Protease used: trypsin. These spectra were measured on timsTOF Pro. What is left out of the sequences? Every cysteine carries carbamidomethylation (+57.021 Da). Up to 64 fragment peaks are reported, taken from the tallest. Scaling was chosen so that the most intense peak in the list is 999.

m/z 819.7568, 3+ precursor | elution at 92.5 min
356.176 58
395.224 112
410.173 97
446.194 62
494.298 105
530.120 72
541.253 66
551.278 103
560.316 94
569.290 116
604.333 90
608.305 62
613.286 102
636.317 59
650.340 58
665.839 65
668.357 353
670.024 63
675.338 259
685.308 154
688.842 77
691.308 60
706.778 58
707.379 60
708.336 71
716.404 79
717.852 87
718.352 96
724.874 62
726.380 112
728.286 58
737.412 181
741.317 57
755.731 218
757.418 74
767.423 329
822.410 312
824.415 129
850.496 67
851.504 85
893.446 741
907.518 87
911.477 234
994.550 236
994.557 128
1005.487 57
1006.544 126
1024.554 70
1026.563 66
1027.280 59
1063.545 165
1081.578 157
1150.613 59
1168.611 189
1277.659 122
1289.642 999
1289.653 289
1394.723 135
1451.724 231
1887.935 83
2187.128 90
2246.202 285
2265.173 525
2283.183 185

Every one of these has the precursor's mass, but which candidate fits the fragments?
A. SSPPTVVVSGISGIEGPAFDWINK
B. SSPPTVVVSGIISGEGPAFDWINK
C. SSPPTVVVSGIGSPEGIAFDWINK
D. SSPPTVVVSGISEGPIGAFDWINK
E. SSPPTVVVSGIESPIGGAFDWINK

C, i.e. SSPPTVVVSGIGSPEGIAFDWINK. How many b and y ions does each candidate match? 12 for A, 10 for B, 16 for C, 12 for D and 10 for E.

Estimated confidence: 99%
Peak annotations:
mz,ion
893.446,y7
2265.173,y22-H2O
668.357,b7
767.423,b8
822.410,y6
1289.653,y11
675.338,y5
911.477,b10
1451.724,b16
1168.611,b13
2283.183,y22
1063.545,y9
1081.578,b12
569.290,b6
395.224,PPTV internal
494.298,PPTVV internal
551.278,b6-H2O
560.316,y4
688.842,y12^2
1024.554,b11
636.317,y11-H2O^2
1150.613,b13-H2O
650.340,b7-H2O